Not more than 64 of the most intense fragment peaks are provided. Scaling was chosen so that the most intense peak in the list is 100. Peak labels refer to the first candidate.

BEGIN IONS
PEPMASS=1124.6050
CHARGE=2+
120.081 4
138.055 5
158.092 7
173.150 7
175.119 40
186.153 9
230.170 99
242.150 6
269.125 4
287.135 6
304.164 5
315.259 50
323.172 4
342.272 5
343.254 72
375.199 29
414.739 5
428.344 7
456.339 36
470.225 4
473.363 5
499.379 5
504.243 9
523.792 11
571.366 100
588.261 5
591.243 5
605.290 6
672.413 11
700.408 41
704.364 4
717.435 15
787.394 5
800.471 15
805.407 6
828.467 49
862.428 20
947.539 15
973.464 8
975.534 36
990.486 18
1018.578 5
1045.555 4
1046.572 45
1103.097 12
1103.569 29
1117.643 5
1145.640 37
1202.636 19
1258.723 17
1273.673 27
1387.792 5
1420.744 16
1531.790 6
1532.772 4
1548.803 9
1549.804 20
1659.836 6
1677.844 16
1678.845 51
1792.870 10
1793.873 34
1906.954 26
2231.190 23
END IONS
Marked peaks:
  120.081 imm. F
  158.092 y1-NH3
  175.119 y1
  230.170 cleaved tag
  242.150 internal LQ
  287.135 y2-NH3
  304.164 y2
  315.259 a1
  343.254 b1
  375.199 y3
  428.344 a2
  456.339 b2
  504.243 y4
  571.366 b3
  588.261 y5-NH3
  605.290 y5
  672.413 a4
  700.408 b4
  704.364 y6
  787.394 y7-H2O
  800.471 a5
  805.407 y7
  828.467 b5
  862.428 y8
  947.539 a6
  973.464 y9-NH3
  975.534 b6
  990.486 y9
  1018.578 a7
  1046.572 b7
  1103.569 y10
  1117.643 a8
  1145.640 b8
  1202.636 y11
  1258.723 b9
  1273.673 y12
  1420.744 y13
  1548.803 y14
  1659.836 y15-H2O
  1677.844 y15
  1792.870 y16
Plausible peptides: {"(tmt)-LLDEQFAVLQGTVTEAER": "almost certain"}
Mass error: +0.2 ppm
Explained intensity: 78%
Bonds covered: 17 of 17
Measured neutral mass: 2247.195 Da
Order not fixed by the main ion series: none

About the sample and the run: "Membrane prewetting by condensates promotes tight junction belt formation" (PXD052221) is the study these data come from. The sample was taken from Canis lupus familiaris. The sample: strain: MDCK-II. Cleaved with trypsin. Mass spectrometer: Orbitrap Fusion Lumos.